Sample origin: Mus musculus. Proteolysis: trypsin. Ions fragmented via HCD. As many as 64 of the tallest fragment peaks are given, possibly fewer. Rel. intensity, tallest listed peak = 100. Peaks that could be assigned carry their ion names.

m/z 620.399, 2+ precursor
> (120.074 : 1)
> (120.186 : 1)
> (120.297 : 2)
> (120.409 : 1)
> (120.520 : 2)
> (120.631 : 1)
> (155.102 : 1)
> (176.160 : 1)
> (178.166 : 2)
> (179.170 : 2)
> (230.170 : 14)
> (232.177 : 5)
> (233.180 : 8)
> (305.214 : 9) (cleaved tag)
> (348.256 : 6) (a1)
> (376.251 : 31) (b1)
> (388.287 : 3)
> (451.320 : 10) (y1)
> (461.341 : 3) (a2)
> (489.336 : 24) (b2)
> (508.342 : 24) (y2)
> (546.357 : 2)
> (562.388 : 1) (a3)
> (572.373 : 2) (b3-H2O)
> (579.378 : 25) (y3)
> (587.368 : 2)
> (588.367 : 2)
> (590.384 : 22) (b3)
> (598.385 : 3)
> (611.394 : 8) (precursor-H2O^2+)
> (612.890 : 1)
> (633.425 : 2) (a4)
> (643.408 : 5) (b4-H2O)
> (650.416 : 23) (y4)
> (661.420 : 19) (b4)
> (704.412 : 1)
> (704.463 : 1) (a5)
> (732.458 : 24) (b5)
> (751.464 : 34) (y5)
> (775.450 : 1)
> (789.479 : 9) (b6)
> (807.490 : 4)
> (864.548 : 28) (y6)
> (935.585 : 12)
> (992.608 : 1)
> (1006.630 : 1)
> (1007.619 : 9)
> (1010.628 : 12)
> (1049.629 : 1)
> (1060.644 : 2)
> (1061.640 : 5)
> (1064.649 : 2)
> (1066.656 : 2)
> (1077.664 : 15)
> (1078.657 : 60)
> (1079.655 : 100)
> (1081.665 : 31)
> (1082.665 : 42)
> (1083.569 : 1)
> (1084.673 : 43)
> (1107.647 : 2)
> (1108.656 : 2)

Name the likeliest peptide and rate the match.
[+304.2071]-ALTAAGK[+304.2071] (0.99)

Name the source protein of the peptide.
ATP synthase F(1) complex subunit gamma, mitochondrial (Atp5f1c, Q91VR2), residues 120 to 126.